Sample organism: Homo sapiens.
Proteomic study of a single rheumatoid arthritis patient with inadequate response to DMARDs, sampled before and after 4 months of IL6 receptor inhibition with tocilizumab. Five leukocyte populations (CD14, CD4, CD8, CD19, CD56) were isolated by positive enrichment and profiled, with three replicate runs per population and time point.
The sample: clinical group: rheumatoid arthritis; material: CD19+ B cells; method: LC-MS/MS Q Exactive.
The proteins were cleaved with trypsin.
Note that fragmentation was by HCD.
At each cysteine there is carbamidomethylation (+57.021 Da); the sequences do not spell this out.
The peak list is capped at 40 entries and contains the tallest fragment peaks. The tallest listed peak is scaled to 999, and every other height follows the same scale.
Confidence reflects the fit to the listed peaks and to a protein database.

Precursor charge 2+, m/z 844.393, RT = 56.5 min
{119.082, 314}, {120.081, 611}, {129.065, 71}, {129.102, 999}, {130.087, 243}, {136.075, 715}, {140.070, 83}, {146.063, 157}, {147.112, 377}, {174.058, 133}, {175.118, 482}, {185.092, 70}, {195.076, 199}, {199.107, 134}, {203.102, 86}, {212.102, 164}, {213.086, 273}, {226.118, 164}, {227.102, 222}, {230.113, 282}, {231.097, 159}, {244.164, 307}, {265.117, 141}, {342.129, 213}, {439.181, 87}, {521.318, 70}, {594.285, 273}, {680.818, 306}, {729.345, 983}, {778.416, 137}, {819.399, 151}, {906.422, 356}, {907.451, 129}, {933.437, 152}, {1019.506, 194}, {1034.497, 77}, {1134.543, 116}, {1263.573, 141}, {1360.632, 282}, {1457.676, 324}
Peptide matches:
#1 TQPPEDISCIAWNR at M+1 (prob. 0.85)
#2 TQ(+0.98)PPEDISCIAWNR (prob. 0.05)
A deamidated peptide is hard to tell from a heavier isotope of the unmodified one.
PTMs: only the fixed ones
Elemental formula: C72H111N21O24S
Calculated mass: 1685.7832 Da
Backbone bonds with an ion: 8 of 13
Species: Homo sapiens
Measured neutral mass: 1686.771 Da (M+1 peak)
Stretches of unproven order: T1-Q2, C9-N13
Labelled peaks, assuming the first: y1 (175.12) | b2-H2O (212.10) | b2-NH3 (213.09) | b2 (230.11) | int PED (342.13) | int PPED (439.18) | y11²⁺ (680.82) | y12²⁺ (729.35) | y6 (819.40) | y7 (906.42) | y8 (1019.51) | y9 (1134.54) | y10 (1263.57) | y11 (1360.63) | y12 (1457.68)